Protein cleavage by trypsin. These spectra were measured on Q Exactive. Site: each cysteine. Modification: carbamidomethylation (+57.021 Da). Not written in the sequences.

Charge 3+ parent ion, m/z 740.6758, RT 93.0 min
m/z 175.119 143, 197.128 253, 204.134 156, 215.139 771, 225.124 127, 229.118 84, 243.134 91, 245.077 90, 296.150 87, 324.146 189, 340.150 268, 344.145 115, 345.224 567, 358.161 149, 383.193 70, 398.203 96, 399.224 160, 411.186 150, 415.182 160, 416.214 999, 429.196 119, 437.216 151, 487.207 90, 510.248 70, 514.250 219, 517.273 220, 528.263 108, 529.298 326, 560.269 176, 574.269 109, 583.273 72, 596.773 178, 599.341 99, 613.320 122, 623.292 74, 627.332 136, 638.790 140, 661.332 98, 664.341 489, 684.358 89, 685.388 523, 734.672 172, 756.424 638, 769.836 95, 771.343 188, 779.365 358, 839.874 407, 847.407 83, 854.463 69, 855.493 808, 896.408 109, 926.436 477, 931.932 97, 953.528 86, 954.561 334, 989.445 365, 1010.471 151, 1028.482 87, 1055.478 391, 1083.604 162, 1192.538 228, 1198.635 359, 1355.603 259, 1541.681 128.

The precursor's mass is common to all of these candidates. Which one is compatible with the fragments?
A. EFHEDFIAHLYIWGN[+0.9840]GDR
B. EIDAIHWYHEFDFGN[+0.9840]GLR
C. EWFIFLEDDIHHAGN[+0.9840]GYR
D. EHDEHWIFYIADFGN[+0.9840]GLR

EIDAIHWYHEFDFGN[+0.9840]GLR, option B. Matches (b and y ions) = 2 for A, 21 for B, 1 for C and 5 for D.

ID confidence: very strong, 98%
Peak assignments: 175.119 [y1] | 345.224 [y3] | 517.273 [y5] | 664.341 [y6] | 779.365 [y7] | 926.436 [y8] | 1055.478 [y9] | 1192.538 [y10] | 596.773 [y10²⁺] | 1355.603 [y11] | 1541.681 [y12] | 771.343 [y12²⁺] | 839.874 [y13²⁺] | 896.408 [y14²⁺] | 931.932 [y15²⁺] | 989.445 [y16²⁺] | 243.134 [b2] | 358.161 [b3] | 429.196 [b4] | 1028.482 [b8] | 583.273 [b9²⁺] | 225.124 [b2-H2O] | 340.150 [b3-H2O] | 411.186 [b4-H2O] | 661.332 [b6-H2O] | 847.407 [b7-H2O] | 1010.471 [b8-H2O] | 574.269 [b9-H2O²⁺] | 638.790 [b10-H2O²⁺] | 769.836 [b12-H2O²⁺] | 215.139 [a2] | 734.672 [precursor-H2O³⁺] | 229.118 [int. ID] | 296.150 [int. HW-CO] | 324.146 [int. HW] | 437.216 [int. DAIH] | 487.207 [int. HWY]